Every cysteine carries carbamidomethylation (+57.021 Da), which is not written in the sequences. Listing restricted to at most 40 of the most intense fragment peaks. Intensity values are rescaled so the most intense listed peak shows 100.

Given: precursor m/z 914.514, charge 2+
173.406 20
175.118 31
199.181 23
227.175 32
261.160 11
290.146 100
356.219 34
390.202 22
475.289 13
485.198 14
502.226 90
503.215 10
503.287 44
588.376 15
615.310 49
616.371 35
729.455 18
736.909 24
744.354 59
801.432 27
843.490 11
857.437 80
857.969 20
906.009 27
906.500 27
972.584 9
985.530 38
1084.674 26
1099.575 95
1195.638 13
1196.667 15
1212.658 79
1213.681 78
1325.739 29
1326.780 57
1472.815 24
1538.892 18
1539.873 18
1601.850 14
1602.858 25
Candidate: ILEFLLNKLEIPDDR
Posterior probability: 99%
Chemical formula: C84H138N20O25; Bonds covered: 13 of 14; Species: Ferrimicrobium acidiphilum; Precursor neutral mass: 1827.013 Da; Residues the ladder does not order: P12-D13
Identified fragments: 175.118 is y1, 290.146 is y2, 502.226 is y4, 615.310 is y5, 744.354 is y6, 857.437 is y7, 985.530 is y8, 1099.575 is y9, 1212.658 is y10, 1325.739 is y11, 1472.815 is y12, 736.909 is y12^2, 1601.850 is y13, 801.432 is y13^2, 857.969 is y14^2, 227.175 is b2, 356.219 is b3, 503.287 is b4, 616.371 is b5, 729.455 is b6, 843.490 is b7, 1084.674 is b9, 1538.892 is b13, 485.198 is y4-17, 1195.638 is y10-17, 199.181 is a2, 475.289 is a4, 588.376 is a5, 906.009 is parent-17^2, 261.160 is int FL, 390.202 is int LEF, 1602.858 is y13 iso1

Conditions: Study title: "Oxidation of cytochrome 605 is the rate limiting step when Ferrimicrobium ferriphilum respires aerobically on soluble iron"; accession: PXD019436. Sampled organism(s): Ferrimicrobium acidiphilum DSM 19497. Recorded for this sample: strain: DSM 19497; material: cells. Proteolysis: trypsin. Which instrument and fragmentation? Orbitrap Fusion and HCD.